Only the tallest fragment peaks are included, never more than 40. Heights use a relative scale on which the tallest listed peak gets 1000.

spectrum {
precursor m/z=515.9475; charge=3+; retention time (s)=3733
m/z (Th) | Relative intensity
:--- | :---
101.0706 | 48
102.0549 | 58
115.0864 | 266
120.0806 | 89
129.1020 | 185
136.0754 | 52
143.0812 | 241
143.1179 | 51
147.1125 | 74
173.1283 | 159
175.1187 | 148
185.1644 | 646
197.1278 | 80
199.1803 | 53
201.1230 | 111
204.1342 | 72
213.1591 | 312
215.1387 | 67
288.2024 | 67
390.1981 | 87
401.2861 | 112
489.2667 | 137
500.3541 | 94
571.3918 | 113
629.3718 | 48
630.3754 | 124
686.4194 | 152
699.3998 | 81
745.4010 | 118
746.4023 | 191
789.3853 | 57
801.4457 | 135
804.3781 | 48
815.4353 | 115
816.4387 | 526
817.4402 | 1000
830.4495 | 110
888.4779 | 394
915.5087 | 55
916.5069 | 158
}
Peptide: QISQFKDPIVGEGK
Assignment confidence: 85%
PTMs: none; Calculated mass: 1544.8199 Da; Error: +0.5 ppm; Matched intensity: 13%; Cleavages seen: 5 of 13; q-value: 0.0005; Peptide ends: one end was not made by the enzyme; Order not fixed by the main ion series: Q1-D7, P8-I9, G11-E12
Peak assignments: 101.0706 a1 | 102.0549 E immonium | 120.0806 F immonium | 129.1020 y1-H2O | 147.1125 y1 | 204.1342 y2 | 390.1981 y4 | 489.2667 y5 | 699.3998 y7

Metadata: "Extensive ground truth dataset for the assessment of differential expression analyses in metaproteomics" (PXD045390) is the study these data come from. The digest was prepared with trypsin. Acquisition: HCD on Orbitrap Exploris 480.